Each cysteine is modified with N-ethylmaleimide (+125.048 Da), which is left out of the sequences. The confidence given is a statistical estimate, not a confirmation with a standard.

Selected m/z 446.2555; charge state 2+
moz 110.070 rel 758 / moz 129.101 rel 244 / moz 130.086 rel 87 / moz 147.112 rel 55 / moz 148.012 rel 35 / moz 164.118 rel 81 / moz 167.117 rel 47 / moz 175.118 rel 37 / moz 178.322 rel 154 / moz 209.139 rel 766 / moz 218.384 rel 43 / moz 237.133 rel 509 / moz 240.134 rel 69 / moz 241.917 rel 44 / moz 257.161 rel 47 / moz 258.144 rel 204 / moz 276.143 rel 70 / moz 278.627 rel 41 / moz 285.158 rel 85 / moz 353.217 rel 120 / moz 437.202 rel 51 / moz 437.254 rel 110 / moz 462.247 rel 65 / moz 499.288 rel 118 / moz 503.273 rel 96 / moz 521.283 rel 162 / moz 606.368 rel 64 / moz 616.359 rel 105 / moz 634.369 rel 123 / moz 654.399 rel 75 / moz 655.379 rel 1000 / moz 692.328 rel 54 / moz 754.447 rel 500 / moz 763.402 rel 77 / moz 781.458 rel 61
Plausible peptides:
#1 HVGVGALQ(-nh3)K | 0.90
Mass error: -1.1 ppm; Intensity explained: 85%; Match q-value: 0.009; Order not fixed by the main ion series: G3-V4, G5-A6
Peak identities: 655.379 is y7+; 209.139 is a2+; 110.070 is immonium H; 237.133 is b2+; 754.447 is y8+; 129.101 is y1-H2O+; 258.144 is y2+; 521.283 is b6+; 634.369 is b7+; 353.217 is y3-H2O+; 499.288 is y5+; 437.254 is prec-H2O++; 616.359 is b7-H2O+; 503.273 is b6-H2O+; 130.086 is y1-NH3+; 285.158 is internal GVGA; 276.143 is b3-H2O+; 240.134 is y2-H2O+; 606.368 is a7+; 147.112 is y1+

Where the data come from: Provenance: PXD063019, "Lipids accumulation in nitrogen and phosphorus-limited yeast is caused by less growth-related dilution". Species in the dataset: Yarrowia lipolytica and Rhodotorula toruloides. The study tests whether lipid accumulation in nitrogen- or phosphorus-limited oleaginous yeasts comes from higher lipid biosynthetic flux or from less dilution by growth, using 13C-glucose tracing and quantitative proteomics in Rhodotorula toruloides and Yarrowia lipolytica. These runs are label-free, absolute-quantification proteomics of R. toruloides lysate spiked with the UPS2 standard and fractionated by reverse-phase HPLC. The sample: strain: IFO0880; material: cells; method: label-free data-dependent acquisition, Orbitrap Fusion Lumos. Proteins were subjected to digestion with trypsin. The peptide ions were fragmented by HCD.